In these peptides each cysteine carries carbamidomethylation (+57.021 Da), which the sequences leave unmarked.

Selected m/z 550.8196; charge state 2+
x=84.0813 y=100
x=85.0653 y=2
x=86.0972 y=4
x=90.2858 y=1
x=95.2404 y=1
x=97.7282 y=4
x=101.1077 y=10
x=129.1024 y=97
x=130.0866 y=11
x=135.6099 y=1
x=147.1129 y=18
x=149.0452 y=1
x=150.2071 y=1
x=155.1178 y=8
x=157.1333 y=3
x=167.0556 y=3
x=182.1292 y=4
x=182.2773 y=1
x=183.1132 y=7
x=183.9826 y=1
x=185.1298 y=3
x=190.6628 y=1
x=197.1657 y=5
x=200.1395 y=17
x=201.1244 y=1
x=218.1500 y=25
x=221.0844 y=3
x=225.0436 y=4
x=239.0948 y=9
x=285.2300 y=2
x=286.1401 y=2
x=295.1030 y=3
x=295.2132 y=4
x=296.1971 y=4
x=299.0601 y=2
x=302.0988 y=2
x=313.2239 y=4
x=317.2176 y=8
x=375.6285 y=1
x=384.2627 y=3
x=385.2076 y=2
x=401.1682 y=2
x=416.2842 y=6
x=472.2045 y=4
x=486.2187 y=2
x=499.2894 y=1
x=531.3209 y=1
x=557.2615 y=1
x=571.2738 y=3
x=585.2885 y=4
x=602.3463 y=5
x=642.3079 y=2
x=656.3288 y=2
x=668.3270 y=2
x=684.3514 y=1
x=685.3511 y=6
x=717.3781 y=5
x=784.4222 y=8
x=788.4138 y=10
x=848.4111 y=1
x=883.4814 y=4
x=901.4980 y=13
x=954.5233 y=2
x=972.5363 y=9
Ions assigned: 84.08 = imm(K-NH3), 129.10 = y1-H2O, 218.15 = y2, 147.11 = y1, 200.14 = b2, 901.50 = y9, 130.09 = y1-NH3, 101.11 = a1, 788.41 = y8, 972.54 = y10, 317.22 = y3, 784.42 = b8, 183.11 = b2-NH3, 416.28 = y4, 685.35 = b7, 602.35 = y6, 717.38 = y7, 182.13 = b2-H2O, 295.21 = b3-H2O, 86.10 = imm(L/I), 883.48 = b9, 296.20 = b3-NH3, 313.22 = b3, 185.13 = AL internal, 157.13 = AL-CO internal, 384.26 = b4, 954.52 = b10, 401.17 = DADV internal, 302.10 = DAD internal, 385.21 = ADVV internal, 286.14 = ADV internal, 285.23 = a3, 668.33 = b7-NH3, 499.29 = b5, 531.32 = y5, 201.12 = y2-NH3
Match: KALADADVVAK, confident
Modified residues: none
Molecular formula: C48H85N13O16
Theoretical neutral mass: 1099.6237 Da
Precursor error: +0.8 ppm
Share of listed intensity explained: 85%
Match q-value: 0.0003
Protein match: Large ribosomal subunit protein eL14 domain-containing protein (CHLRE_17g701200v5, A8IQE3)
Organism: Chlamydomonas reinhardtii
Measured neutral mass: 1099.625 Da
Order not shown by the fragments: none

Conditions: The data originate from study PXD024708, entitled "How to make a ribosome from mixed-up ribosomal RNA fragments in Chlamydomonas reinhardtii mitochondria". The sample derives from Chlamydomonas reinhardtii. Enzymatic digestion was performed using trypsin. Run on Q Exactive.